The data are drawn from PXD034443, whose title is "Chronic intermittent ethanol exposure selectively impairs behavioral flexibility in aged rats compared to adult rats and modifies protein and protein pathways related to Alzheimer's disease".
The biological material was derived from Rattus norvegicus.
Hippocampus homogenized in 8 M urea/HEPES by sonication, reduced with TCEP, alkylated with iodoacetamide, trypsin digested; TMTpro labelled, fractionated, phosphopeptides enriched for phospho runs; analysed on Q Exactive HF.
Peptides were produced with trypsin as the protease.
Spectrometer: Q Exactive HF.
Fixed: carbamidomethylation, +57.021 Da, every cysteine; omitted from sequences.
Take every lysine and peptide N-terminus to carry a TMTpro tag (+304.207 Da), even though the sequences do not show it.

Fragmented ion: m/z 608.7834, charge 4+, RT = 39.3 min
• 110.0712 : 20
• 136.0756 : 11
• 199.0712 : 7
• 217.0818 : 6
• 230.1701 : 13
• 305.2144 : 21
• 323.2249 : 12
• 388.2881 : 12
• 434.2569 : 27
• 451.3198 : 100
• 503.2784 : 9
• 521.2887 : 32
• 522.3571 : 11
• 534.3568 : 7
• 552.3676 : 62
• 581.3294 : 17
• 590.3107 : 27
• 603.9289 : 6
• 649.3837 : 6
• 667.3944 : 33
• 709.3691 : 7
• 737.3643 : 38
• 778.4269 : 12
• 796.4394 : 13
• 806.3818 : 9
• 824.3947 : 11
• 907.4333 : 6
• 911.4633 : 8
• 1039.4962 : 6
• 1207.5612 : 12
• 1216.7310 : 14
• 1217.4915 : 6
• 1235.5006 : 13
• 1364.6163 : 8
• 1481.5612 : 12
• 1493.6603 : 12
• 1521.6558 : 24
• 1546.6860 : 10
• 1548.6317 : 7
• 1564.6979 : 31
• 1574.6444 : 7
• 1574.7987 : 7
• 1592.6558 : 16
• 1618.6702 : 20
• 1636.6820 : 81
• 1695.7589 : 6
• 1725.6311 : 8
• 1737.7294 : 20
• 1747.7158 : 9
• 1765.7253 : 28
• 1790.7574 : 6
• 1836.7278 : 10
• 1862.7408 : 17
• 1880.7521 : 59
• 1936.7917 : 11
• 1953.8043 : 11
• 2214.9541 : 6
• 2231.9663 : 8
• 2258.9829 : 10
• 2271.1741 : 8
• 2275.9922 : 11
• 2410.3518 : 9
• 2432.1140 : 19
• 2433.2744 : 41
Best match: ESSESTNTTIEDEDTK plus a calcium ion in place of two protons (+37.947 Da), site not determined
Assignment confidence: 0.90
Protein's organism: Rattus norvegicus
Neutral mass: 2431.104 Da
Fragment assignments:
internal SE-H2O	199.0712
internal SE	217.0818
cleaved tag	305.2144
b1	434.2569
y1	451.3198
b2-H2O	503.2784
b2	521.2887
y2-H2O	534.3568
y2	552.3676
b3-H2O	590.3107
y3-H2O	649.3837
y3	667.3944
a4	709.3691
b4	737.3643
y4-H2O	778.4269
y4	796.4394
b5-H2O	806.3818
b5	824.3947
b6-H2O	907.4333
y5	911.4633
a11	1493.6603
b11	1521.6558
b12-H2O	1618.6702
b12	1636.6820
y12	1695.7589
a13	1737.7294
b13-H2O	1747.7158
b13	1765.7253
b14-H2O	1862.7408
b14	1880.7521
prec	2432.1140